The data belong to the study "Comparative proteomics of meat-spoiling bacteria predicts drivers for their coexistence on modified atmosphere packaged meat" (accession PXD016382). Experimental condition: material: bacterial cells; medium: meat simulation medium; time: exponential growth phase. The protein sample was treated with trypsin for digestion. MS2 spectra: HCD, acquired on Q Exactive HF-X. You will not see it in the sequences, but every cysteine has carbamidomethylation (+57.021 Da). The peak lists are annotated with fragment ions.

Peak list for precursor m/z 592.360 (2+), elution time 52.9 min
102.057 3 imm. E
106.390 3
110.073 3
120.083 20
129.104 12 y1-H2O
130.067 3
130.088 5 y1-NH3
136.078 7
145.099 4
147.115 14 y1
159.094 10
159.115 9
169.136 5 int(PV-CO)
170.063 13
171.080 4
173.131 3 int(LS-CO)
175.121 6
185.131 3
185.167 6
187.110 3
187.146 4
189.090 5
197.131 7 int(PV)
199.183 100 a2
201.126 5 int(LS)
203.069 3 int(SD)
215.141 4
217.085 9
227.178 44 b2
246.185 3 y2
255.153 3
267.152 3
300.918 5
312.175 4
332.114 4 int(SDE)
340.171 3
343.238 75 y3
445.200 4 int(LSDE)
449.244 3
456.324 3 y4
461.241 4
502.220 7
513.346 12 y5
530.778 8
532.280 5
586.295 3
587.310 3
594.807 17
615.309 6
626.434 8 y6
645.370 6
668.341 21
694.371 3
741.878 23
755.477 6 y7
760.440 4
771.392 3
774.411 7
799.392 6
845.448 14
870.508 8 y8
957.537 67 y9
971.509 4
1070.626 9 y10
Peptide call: LLSDELGIPVK
Certainty: 0.99
Alternatives: -
Mods: none | Calculated mass: 1182.6860 Da | Bond coverage: 10 of 10 | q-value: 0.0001 | From protein: Phosphate/phosphite/phosphonate ABC transporter substrate-binding protein (RAK27_02665, A0AAW9JMC6) | Protein's organism: Carnobacterium maltaromaticum | Measured neutral mass: 1182.705 Da